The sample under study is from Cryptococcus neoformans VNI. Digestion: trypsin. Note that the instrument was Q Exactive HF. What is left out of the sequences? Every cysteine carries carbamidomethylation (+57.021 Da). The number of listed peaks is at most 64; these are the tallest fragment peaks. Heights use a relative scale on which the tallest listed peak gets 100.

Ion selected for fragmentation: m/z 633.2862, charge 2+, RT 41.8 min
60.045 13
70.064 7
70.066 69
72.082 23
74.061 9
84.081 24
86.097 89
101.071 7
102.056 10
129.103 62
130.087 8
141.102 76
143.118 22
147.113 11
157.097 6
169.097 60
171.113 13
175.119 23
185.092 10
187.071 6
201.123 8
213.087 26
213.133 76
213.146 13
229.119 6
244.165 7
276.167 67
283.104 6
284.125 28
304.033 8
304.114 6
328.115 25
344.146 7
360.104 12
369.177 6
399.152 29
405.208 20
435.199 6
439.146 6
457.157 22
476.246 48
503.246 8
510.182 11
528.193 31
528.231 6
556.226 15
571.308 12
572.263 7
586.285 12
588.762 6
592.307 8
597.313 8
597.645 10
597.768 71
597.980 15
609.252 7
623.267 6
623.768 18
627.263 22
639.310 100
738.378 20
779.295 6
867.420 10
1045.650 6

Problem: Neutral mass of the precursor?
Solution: 1264.558 Da; that is (m/z − 1.00728) times 2.

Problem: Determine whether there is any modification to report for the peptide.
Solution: No modifications to list.

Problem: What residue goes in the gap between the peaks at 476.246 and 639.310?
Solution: Spacing 163.064 -> tyrosine (Y), residue mass 163.063.

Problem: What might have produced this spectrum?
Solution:
#1 APDDEVYAETR | confident, 99%

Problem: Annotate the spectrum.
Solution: 70.066: immonium P | 72.082: immonium V | 74.061: immonium T | 102.056: immonium E | 141.102: a2 | 169.097: b2 | 175.119: y1 | 185.092: internal PD-CO | 201.123: internal EV-CO | 213.087: internal PD | 229.119: internal EV | 276.167: y2 | 284.125: b3 | 328.115: internal PDD | 344.146: internal DEV | 360.104: internal DDE | 399.152: b4 | 405.208: y3 | 457.157: internal PDDE | 476.246: y4 | 510.182: b5-H2O | 528.193: b5 | 556.226: internal PDDEV | 588.762: y10-H2O++ | 597.768: y10++ | 609.252: b6-H2O | 627.263: b6 | 639.310: y5 | 738.378: y6 | 867.420: y7